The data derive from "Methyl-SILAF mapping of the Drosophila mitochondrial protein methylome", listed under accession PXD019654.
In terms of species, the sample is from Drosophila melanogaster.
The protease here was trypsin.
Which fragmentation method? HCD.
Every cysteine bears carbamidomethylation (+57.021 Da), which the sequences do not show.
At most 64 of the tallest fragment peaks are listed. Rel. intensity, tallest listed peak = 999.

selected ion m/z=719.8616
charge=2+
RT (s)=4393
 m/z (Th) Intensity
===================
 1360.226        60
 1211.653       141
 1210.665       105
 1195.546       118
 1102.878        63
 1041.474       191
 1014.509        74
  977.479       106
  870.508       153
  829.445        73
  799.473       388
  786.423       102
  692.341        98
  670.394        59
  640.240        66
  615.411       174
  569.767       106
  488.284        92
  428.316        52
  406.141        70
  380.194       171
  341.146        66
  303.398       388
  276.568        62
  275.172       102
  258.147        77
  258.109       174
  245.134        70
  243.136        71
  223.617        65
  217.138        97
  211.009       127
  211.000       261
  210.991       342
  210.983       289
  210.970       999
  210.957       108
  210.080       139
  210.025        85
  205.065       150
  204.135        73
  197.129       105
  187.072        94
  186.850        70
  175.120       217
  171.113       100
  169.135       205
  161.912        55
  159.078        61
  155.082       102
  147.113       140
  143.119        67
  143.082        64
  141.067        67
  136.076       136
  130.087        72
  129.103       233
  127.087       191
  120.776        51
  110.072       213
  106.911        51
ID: M(+15.99)GSNYAPTINVQK
Conf.: strong, 90%
Chemical formula: C61H99N17O21S
Calculated mass: 1437.6922 Da
Precursor error: +11.4 ppm
Explained intensity: 21%
Bond coverage: 7 of 12
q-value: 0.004
Measured neutral mass: 1437.709 Da
Order taken from the database: M1-G2, S3-N4, P7-I9, N10-V11
Fragment annotation:
m/z 147.113: y1
m/z 275.172: y2
m/z 488.284: y4
m/z 799.473: y7
m/z 870.508: y8
m/z 205.065: b2
m/z 406.141: b4
m/z 640.240: b6
m/z 129.103: y1-H2O
m/z 130.087: y1-NH3
m/z 258.147: y2-NH3
m/z 141.067: b2-CH4SO
m/z 136.076: imm Y